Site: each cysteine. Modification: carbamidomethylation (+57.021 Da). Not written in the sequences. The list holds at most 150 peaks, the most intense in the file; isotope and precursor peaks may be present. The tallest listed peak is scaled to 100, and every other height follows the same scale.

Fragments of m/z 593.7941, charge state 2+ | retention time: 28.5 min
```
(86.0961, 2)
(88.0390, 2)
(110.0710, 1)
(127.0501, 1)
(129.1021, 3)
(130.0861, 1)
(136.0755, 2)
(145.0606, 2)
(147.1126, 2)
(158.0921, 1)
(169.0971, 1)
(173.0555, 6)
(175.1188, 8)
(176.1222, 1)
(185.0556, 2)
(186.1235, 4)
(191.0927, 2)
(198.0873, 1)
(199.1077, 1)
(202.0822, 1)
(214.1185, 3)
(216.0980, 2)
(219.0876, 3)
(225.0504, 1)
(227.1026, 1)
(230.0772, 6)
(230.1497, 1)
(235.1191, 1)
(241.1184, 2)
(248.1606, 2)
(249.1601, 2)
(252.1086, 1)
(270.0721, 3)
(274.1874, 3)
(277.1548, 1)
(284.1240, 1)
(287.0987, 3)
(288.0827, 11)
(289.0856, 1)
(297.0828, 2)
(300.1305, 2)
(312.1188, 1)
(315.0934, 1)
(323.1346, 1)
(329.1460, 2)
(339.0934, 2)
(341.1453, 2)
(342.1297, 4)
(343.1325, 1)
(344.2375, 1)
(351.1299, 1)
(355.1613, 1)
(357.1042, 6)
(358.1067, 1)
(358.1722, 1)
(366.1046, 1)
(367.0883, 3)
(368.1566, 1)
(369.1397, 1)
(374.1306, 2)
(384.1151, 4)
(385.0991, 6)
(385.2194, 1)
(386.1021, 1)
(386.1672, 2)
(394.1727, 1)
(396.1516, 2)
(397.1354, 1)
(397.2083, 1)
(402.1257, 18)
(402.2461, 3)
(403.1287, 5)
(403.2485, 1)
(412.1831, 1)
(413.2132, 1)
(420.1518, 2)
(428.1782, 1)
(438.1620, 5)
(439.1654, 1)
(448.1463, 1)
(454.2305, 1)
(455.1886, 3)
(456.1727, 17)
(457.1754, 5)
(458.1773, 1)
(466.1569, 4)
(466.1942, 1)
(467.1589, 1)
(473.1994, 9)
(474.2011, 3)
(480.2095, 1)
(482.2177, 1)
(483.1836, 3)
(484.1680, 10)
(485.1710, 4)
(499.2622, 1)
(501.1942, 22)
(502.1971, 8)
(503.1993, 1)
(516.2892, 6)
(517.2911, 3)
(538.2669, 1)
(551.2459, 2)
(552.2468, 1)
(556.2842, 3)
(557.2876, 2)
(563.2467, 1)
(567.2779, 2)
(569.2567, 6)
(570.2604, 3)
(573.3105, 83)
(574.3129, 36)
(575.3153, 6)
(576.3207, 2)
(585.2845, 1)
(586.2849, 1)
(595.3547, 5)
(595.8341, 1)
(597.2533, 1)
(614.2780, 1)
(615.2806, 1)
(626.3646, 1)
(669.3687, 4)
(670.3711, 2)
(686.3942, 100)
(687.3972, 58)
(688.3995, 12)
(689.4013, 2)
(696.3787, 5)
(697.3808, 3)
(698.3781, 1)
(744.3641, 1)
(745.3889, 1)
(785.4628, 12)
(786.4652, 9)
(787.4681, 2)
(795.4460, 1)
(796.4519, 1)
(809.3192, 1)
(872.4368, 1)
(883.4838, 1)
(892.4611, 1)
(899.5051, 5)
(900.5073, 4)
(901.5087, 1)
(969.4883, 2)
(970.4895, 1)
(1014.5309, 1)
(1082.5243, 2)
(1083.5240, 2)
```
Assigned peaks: 86.10 = immonium L/I, 88.04 = a1, 145.06 = a2, 158.09 = y1-NH3, 173.06 = b2, 175.12 = y1, 176.12 = y1 iso1, 186.12 = internal NV-CO, 202.08 = internal DN-CO, 214.12 = internal NV, 230.08 = internal DN, 270.07 = b3-H2O, 274.19 = y2, 287.10 = internal GDN, 288.08 = b3, 289.09 = b3 iso1, 300.13 = internal GNQ, 329.15 = internal DNV, 374.13 = a4, 384.12 = b4-H2O, 385.10 = b4-NH3, 385.22 = y3-NH3, 386.10 = b4-NH3 iso1, 386.17 = internal GDNV, 402.13 = b4, 402.25 = y3, 403.13 = b4 iso1, 403.25 = y3 iso1, 413.21 = internal IGNQ, 473.20 = a5, 474.20 = a5 iso1, 483.18 = b5-H2O, 484.17 = b5-NH3, 485.17 = b5-NH3 iso1, 499.26 = y4-NH3, 501.19 = b5, 502.20 = b5 iso1, 503.20 = b5 iso2, 516.29 = y4, 517.29 = y4 iso1, 556.28 = y5-NH3, 557.29 = y5-NH3 iso1, 573.31 = y5, 574.31 = y5 iso1, 575.32 = y5 iso2, 576.32 = y5 iso3, 585.28 = p-NH3^2+, 586.28 = a6, 597.25 = b6-NH3, 614.28 = b6, 615.28 = b6 iso1, 669.37 = y6-NH3, 670.37 = y6-NH3 iso1, 686.39 = y6, 687.40 = y6 iso1, 688.40 = y6 iso2, 689.40 = y6 iso3, 785.46 = y7, 786.47 = y7 iso1, 787.47 = y7 iso2, 899.51 = y8, 900.51 = y8 iso1, 901.51 = y8 iso2, 1014.53 = y9
Putative peptide: DGDNVIGNQVR
Match probability: 99%
Formula: C47H79N17O19; Theoretical neutral mass: 1185.5738 Da; Cleavages seen: 9 of 10; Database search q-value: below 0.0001; Species: Prevotella intermedia; Order taken from the database: D1-G2

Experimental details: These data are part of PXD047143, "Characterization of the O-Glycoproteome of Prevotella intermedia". Sampled organism(s): Prevotella intermedia ATCC 25611 = DSM 20706. Conditions of this sample: strain: ATCC 25611. For digestion, trypsin was used. Instrument: Orbitrap Fusion Lumos.